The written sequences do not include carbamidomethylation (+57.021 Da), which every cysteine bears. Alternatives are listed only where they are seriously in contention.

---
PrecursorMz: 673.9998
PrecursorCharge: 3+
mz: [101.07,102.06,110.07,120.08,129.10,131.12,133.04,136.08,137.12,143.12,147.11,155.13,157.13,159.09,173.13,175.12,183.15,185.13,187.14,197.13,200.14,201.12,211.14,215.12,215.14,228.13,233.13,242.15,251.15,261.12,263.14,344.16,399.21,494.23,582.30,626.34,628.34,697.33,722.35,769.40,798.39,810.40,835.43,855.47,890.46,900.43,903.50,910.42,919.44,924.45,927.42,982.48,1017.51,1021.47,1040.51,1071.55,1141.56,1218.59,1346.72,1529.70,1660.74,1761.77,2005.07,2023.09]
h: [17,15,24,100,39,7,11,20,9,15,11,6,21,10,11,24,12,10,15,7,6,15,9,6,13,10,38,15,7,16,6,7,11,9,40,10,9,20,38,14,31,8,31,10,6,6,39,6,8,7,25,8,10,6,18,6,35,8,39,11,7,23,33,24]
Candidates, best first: {"HLNEIDLFNNIDPNESK(+8.01)": "high"}
Theoretical neutral mass: 2018.9789 Da
Precursor mass error: -0.6 ppm
Explained intensity: 32%
Bonds covered: 10 of 16
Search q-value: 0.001
From protein: Prostaglandin E synthase 3 (PTGES3, Q90955)
Protein's organism: Gallus gallus
Measured neutral mass: 2018.978 Da
Matched peaks: immonium E at 102.06 | immonium H at 110.07 | immonium F at 120.08 | y1-H2O at 137.12 | y1 at 155.13 | b2 at 251.15 | b4 at 494.23 | y5 at 582.30 | y6 at 697.33 | b6 at 722.35 | y7 at 810.40 | b7 at 835.43 | y8 at 924.45 | b8 at 982.48 | y9-NH3 at 1021.47 | b15-NH3 at 1761.77

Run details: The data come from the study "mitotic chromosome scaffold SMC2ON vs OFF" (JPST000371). Organism(s): Gallus gallus. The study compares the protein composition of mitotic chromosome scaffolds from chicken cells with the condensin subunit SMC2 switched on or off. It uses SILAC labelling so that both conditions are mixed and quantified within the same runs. Sample conditions: material: mitotic chromosome scaffold; silac mix: SMC2 on versus SMC2 off. Protease for the digest: trypsin. Instrument | LTQ Orbitrap Velos.